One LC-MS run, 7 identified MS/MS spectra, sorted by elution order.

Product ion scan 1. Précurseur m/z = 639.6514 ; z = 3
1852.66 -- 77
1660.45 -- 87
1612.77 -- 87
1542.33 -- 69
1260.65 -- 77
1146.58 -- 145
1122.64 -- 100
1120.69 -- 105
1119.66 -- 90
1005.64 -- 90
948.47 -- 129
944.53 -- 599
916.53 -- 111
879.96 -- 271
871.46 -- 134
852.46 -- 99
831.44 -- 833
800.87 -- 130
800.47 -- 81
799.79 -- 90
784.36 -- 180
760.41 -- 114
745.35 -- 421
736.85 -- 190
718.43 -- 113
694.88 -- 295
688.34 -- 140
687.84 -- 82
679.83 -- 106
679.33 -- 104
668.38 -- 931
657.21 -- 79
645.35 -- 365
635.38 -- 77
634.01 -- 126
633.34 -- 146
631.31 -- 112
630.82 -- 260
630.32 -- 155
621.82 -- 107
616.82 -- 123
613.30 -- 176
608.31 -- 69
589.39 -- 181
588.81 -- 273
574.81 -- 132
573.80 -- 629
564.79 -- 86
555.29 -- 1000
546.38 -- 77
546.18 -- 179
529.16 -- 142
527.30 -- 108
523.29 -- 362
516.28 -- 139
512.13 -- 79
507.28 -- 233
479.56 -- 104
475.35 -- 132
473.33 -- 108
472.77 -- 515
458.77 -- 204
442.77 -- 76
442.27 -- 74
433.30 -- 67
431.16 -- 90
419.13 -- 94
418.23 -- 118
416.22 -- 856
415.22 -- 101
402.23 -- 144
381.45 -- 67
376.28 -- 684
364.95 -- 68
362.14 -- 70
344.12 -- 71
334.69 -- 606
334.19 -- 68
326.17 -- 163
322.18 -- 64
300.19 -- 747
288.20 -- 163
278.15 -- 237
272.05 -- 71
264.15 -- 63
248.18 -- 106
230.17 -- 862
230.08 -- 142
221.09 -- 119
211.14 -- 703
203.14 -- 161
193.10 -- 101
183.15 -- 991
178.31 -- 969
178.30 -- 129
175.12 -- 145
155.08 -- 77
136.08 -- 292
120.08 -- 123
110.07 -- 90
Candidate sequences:
1. [+229.1629]-MGHIYISDNNDQPLA [0.99]
Marked peaks: 110.07 [immonium H], 136.08 [immonium Y], 183.15 [int(PL-CO)], 203.14 [y2], 211.14 [int(PL)], 230.08 [int(DN)], 230.17 [intact tag], 278.15 [b3++], 300.19 [y3], 334.69 [b4++], 344.12 [int(DNN)], 416.22 [b5++], 418.23 [b2], 431.16 [int(SDNN)], 472.77 [b6++], 507.28 [b7-H2O++], 516.28 [b7++], 527.30 [a3], 555.29 [b3], 564.79 [b8-H2O++], 573.80 [b8++], 621.82 [b9-H2O++], 630.82 [b9++], 668.38 [b4], 679.33 [b10-NH3++], 679.83 [b10-NH3++ isotope], 687.84 [b10++], 736.85 [b11-NH3++], 745.35 [b11++], 800.87 [b12-NH3++], 831.44 [b5], 916.53 [a6], 944.53 [b6], 1146.58 [b8]

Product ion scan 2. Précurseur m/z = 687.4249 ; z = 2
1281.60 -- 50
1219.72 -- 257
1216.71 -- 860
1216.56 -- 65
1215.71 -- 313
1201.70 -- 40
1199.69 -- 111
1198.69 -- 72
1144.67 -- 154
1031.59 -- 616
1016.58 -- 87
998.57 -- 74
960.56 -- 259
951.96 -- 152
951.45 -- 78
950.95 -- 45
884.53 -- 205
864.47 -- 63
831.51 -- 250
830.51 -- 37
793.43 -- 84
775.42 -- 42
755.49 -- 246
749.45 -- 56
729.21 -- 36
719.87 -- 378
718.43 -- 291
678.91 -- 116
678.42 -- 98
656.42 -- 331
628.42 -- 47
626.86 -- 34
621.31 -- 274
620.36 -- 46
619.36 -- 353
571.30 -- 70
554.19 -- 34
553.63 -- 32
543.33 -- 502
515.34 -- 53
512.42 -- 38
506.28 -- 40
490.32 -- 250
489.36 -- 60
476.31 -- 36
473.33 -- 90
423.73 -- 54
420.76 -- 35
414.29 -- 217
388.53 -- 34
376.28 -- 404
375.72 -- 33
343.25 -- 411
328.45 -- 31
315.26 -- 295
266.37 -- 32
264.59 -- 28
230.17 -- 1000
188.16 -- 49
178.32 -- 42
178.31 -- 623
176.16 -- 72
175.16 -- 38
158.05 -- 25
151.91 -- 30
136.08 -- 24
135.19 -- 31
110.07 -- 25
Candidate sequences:
1. [+229.1629]-IAELVENK[+229.1629] [0.99]
Marked peaks: 230.17 [intact tag], 315.26 [a1], 343.25 [b1], 376.28 [y1], 414.29 [b2], 490.32 [y2], 515.34 [a3], 543.33 [b3], 619.36 [y3], 628.42 [a4], 656.42 [b4], 678.42 [parent-H2O++], 678.91 [parent-NH3++], 718.43 [y4], 755.49 [b5], 831.51 [y5], 884.53 [b6], 960.56 [y6], 998.57 [b7], 1031.59 [y7]

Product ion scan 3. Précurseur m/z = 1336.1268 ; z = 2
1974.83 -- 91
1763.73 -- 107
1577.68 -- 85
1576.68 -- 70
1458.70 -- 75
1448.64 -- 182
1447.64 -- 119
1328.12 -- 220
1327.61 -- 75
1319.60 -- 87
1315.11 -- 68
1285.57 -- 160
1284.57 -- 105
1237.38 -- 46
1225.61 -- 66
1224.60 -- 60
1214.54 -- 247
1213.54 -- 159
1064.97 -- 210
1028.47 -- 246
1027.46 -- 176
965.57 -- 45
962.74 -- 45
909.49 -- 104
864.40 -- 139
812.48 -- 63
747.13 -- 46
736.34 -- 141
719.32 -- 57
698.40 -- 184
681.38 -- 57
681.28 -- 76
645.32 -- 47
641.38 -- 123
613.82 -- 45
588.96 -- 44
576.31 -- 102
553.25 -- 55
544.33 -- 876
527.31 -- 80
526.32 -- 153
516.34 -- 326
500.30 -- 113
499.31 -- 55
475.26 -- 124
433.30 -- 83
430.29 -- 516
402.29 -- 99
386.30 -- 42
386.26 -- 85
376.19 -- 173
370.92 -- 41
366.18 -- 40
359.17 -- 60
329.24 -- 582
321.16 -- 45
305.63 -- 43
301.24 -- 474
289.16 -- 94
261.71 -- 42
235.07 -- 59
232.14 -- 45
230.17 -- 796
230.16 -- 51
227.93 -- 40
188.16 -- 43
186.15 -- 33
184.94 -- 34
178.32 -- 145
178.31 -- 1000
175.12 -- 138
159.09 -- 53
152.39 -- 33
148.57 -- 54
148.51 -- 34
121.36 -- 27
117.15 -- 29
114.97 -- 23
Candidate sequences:
1. [+229.1629]-VTNPGPNGEEYAWYQC[+57.0215]TVSGGR [0.99]
Marked peaks: 159.09 [immonium W], 175.12 [y1], 230.17 [intact tag], 232.14 [y2], 289.16 [y3], 301.24 [a1], 329.24 [b1], 359.17 [y4-NH3], 366.18 [int(NPGP)], 376.19 [y4], 402.29 [a2], 430.29 [b2], 475.26 [y5], 516.34 [a3], 526.32 [b3-H2O], 527.31 [b3-NH3], 544.33 [b3], 576.31 [y6], 641.38 [b4], 681.38 [b5-NH3], 698.40 [b5], 719.32 [y7-NH3], 736.34 [y7], 864.40 [y8], 909.49 [b7], 1027.46 [y9], 1213.54 [y10], 1224.60 [b10], 1284.57 [y11], 1285.57 [y11 isotope], 1327.61 [parent-NH3++], 1328.12 [parent-NH3++ isotope], 1447.64 [y12], 1448.64 [y12 isotope], 1458.70 [b12], 1576.68 [y13], 1577.68 [y13 isotope]

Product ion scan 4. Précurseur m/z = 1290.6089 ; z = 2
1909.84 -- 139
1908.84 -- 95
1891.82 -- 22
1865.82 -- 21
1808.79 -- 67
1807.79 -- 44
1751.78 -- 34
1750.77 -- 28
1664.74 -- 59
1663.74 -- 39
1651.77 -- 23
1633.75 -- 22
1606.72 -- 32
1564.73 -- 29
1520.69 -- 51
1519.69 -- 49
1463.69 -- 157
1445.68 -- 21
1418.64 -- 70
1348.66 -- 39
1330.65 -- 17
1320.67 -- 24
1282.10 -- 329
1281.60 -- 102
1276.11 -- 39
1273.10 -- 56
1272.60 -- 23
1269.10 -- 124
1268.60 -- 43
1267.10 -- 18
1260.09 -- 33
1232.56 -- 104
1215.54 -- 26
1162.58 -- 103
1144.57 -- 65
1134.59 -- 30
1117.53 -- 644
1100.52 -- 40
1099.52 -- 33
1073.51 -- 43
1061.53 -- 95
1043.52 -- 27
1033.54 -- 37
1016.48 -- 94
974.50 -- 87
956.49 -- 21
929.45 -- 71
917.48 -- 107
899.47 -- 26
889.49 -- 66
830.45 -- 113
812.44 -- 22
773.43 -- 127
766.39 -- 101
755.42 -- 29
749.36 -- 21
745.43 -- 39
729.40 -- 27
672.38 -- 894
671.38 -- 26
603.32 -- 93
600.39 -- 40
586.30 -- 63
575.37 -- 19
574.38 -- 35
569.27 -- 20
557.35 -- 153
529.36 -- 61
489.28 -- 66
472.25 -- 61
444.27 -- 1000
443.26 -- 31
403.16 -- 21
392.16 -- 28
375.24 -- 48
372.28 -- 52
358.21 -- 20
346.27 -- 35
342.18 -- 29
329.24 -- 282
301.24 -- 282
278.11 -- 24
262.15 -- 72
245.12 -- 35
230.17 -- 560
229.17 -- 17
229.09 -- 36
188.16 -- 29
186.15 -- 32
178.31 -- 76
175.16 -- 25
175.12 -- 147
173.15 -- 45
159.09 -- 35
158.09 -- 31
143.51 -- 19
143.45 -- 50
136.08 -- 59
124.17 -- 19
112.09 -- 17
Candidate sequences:
1. [+229.1629]-VDLDTGSGSTWDTSYYNNLSR [0.99]
Marked peaks: 112.09 [immonium R-NH3], 136.08 [immonium Y], 158.09 [y1-NH3], 159.09 [immonium W], 175.12 [y1], 229.09 [int(NN)], 230.17 [intact tag], 245.12 [y2-NH3], 262.15 [y2], 278.11 [int(YN)], 301.24 [a1], 329.24 [b1], 342.18 [int(NNL)], 358.21 [y3-NH3], 375.24 [y3], 392.16 [int(YNN)], 403.16 [int(TWD)], 444.27 [b2], 472.25 [y4-NH3], 489.28 [y4], 529.36 [a3], 557.35 [b3], 586.30 [y5-NH3], 603.32 [y5], 672.38 [b4], 745.43 [a5], 749.36 [y6-NH3], 755.42 [b5-H2O], 766.39 [y6], 773.43 [b5], 812.44 [b6-H2O], 830.45 [b6], 889.49 [a7], 899.47 [b7-H2O], 917.48 [b7], 929.45 [y7], 956.49 [b8-H2O], 974.50 [b8], 1016.48 [y8], 1033.54 [a9], 1043.52 [b9-H2O], 1061.53 [b9], 1099.52 [y9-H2O], 1100.52 [y9-H2O isotope], 1117.53 [y9], 1134.59 [a10], 1144.57 [b10-H2O], 1162.58 [b10], 1215.54 [y10-NH3], 1232.56 [y10], 1281.60 [parent-H2O++], 1282.10 [parent-NH3++], 1320.67 [a11], 1330.65 [b11-H2O], 1348.66 [b11], 1418.64 [y11], 1445.68 [b12-H2O], 1463.69 [b12], 1519.69 [y12], 1520.69 [y12 isotope], 1564.73 [b13], 1606.72 [y13], 1633.75 [b14-H2O], 1651.77 [b14], 1663.74 [y14], 1664.74 [y14 isotope], 1750.77 [y15], 1751.78 [y15 isotope], 1807.79 [y16], 1808.79 [y16 isotope], 1891.82 [y17-NH3], 1908.84 [y17], 1909.84 [y17 isotope]

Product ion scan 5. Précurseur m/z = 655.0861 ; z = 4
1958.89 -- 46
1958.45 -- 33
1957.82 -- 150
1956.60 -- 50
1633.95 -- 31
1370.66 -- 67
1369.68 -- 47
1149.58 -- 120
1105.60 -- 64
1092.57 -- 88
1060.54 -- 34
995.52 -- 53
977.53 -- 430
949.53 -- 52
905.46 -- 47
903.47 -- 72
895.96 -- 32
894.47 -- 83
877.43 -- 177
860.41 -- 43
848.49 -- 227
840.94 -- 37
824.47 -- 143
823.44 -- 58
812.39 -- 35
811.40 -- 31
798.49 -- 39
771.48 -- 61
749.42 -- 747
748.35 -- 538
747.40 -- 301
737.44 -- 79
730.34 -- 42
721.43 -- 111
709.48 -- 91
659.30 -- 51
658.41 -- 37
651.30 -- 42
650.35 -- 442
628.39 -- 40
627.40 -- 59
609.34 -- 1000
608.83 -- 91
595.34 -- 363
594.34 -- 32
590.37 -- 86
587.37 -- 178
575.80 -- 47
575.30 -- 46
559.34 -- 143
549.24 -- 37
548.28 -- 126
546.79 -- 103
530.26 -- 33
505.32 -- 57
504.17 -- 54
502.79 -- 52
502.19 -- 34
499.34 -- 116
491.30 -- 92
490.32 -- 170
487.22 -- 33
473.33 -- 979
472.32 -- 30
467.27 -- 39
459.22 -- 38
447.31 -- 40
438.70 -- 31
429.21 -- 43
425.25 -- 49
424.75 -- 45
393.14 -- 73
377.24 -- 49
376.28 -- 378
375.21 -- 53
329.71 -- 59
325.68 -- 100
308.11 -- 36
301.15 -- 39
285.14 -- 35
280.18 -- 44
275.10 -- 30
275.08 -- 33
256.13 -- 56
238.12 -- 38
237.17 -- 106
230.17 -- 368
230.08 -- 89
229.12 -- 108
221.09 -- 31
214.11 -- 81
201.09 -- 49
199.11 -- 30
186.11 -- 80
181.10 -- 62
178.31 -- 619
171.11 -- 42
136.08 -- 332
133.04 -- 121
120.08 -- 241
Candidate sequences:
1. [+229.1629]-FIC[+57.0215]VVEYGGDVGPTFC[+57.0215]NPK[+229.1629] [0.99]
Marked peaks: 120.08 [immonium F], 133.04 [immonium C(cam)], 136.08 [immonium Y], 171.11 [int(PT-CO)], 181.10 [int(PT-H2O)], 199.11 [int(PT)], 221.09 [int(YG)], 229.12 [int(VE)], 230.08 [int(GGD)], 230.17 [intact tag], 237.17 [y2++], 238.12 [int(GPT-H2O)], 256.13 [int(GPT)], 275.08 [int(C[+57.0215]N)], 308.11 [int(FC[+57.0215])], 376.28 [y1], 377.24 [b1], 393.14 [int(YGGD)], 473.33 [y2], 490.32 [b2], 546.79 [y7++], 575.30 [y8++], 575.80 [y8++ isotope], 587.37 [y3], 650.35 [b3], 721.43 [a4], 747.40 [y4], 749.42 [b4], 812.39 [y13-NH3++], 848.49 [b5], 894.47 [y5], 949.53 [a6], 977.53 [b6], 995.52 [y6], 1092.57 [y7], 1149.58 [y8], 1369.68 [b10]

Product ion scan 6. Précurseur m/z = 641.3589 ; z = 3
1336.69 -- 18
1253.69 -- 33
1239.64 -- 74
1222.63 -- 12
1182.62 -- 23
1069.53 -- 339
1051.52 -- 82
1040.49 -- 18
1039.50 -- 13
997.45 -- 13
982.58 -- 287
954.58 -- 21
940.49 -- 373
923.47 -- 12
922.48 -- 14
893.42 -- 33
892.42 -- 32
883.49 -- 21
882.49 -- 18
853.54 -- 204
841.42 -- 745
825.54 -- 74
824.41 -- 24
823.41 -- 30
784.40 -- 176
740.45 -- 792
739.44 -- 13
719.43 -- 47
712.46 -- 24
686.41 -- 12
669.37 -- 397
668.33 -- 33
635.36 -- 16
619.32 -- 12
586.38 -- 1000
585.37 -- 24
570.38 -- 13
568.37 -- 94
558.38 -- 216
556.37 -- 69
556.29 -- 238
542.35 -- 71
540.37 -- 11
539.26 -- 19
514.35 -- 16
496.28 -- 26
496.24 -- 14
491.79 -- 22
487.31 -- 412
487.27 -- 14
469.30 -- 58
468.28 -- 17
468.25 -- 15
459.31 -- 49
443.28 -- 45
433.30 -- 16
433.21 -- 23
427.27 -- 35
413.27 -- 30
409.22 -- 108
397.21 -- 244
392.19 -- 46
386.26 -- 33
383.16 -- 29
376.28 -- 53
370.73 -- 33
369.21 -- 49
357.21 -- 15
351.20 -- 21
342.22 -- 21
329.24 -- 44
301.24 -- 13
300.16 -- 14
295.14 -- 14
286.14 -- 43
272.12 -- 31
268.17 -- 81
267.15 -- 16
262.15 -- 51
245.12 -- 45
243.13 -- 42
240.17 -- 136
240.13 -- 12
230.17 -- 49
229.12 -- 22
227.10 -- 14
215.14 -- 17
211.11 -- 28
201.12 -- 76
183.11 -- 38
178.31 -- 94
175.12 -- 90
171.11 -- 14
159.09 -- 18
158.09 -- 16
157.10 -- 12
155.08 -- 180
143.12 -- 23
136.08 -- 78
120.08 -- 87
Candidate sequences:
1. [+229.1629]-VGTVPGIEVGDIFFSR [0.99]
Marked peaks: 120.08 [immonium F], 143.12 [int(GI-CO)], 155.08 [int(PG)], 157.10 [int(VG)], 158.09 [y1-NH3], 171.11 [int(GI)], 175.12 [y1], 183.11 [int(TV-H2O)], 201.12 [int(TV)], 211.11 [int(EV-H2O)], 215.14 [int(IE-CO)], 229.12 [int(EV)], 230.17 [intact tag], 243.13 [int(IE)], 245.12 [y2-NH3], 262.15 [y2], 267.15 [int(FF-CO)], 268.17 [int(PGI)], 272.12 [int(VGD)], 286.14 [int(EVG)], 295.14 [int(FF)], 300.16 [int(GIE)], 301.24 [a1], 329.24 [b1], 386.26 [b2], 392.19 [y3-NH3], 397.21 [int(PGIE)], 409.22 [y3], 433.21 [int(GDIF)], 459.31 [a3], 469.30 [b3-H2O], 487.31 [b3], 496.28 [int(PGIEV)], 539.26 [y4-NH3], 556.29 [y4], 558.38 [a4], 568.37 [b4-H2O], 586.38 [b4], 669.37 [y5], 712.46 [a6], 740.45 [b6], 784.40 [y6], 823.41 [y7-H2O], 825.54 [a7], 841.42 [y7], 853.54 [b7], 922.48 [y8-H2O], 923.47 [y8-NH3], 940.49 [y8], 954.58 [a8], 982.58 [b8], 1051.52 [y9-H2O], 1069.53 [y9], 1182.62 [y10], 1239.64 [y11], 1253.69 [b11], 1336.69 [y12]

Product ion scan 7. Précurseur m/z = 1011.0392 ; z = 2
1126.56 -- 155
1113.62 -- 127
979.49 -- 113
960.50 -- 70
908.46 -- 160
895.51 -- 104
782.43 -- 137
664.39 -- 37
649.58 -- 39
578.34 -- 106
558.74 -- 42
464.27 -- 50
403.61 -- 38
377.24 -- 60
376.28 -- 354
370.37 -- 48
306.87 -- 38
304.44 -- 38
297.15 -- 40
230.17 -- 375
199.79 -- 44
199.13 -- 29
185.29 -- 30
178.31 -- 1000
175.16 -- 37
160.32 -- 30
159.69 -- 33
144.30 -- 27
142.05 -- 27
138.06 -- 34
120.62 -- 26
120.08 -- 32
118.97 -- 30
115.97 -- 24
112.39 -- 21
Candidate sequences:
1. [+229.1629]-FSSIEDAFIGFSDK[+229.1629] [0.99]
Marked peaks: 120.08 [immonium F], 230.17 [intact tag], 376.28 [y1], 377.24 [b1], 464.27 [b2], 578.34 [y3], 664.39 [b4], 782.43 [y5], 895.51 [y6], 908.46 [b6], 979.49 [b7], 1113.62 [y8], 1126.56 [b8]

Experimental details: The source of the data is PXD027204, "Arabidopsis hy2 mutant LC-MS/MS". The sample was prepared from Arabidopsis thaliana. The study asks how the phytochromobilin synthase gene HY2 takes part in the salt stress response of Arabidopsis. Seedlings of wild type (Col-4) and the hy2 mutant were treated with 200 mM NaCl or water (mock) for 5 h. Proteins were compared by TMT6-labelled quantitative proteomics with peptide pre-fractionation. The sample: strain: Col-4; material: seedlings; genotype: wild type; medium: half-strength Murashige and Skoog, 1% sucrose, agar; fraction: 5. Digestion: trypsin. Peptides were fragmented with HCD and the spectra were recorded on Orbitrap Fusion Lumos.